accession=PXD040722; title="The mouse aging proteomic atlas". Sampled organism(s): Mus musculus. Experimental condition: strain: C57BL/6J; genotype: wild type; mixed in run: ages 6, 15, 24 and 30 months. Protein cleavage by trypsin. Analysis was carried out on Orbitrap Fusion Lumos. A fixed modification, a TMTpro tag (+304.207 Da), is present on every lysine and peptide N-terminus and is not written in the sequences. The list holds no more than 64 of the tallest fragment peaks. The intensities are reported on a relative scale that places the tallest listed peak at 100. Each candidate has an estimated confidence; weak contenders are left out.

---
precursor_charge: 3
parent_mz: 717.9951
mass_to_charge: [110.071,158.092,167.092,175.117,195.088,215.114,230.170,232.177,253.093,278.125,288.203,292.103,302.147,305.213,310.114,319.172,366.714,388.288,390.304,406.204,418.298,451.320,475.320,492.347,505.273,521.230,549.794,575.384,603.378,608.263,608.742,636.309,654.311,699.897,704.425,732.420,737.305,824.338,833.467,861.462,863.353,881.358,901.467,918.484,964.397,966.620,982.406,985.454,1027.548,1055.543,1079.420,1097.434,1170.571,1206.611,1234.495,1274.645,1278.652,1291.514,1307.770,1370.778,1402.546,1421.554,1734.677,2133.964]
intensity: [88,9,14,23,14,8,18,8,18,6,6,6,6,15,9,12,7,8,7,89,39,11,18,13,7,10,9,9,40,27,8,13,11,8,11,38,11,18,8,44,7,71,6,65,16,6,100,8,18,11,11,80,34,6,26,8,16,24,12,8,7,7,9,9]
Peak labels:
ion	m/z
y(1)	175.12
y(3)	319.17
y(4)	406.20
y(5)	521.23
y(6)	608.26
y(7)	737.31
y(8)	824.34
y(9)	881.36
y(10)	982.41
y(11)	1097.43
y(12)	1234.50
y(13)	1291.51
y(17)	1734.68
b(1)	418.30
b(2)	475.32
b(3)	603.38
b(4)	732.42
b(5)	861.46
b(6)	918.48
b(7)	1055.54
b(8)	1170.57
b(9)++	636.31
y(1)-NH3	158.09
y(2)-NH3	215.11
y(3)-NH3	302.15
y(9)-H2O	863.35
y(10)-H2O	964.40
y(11)-H2O	1079.42
y(12)-H2O++	608.74
y(14)-H2O	1402.55
a(1)	390.30
a(3)	575.38
a(4)	704.43
a(5)	833.47
a(7)	1027.55
int GH-CO	167.09
int GH	195.09
int HD	253.09
int GHD	310.11
immonium H	110.07
whole tag	305.21
Top hit: LGQEEGHDTGSESDSSGR - 0.99
Calculated monoisotopic mass: 2150.9637 Da; Matched intensity: 84%; Bonds covered: 16 of 17; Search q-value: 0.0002; Organism: Mus musculus; Precursor neutral mass: 2150.963 Da; Residues the ladder does not order: S16-G17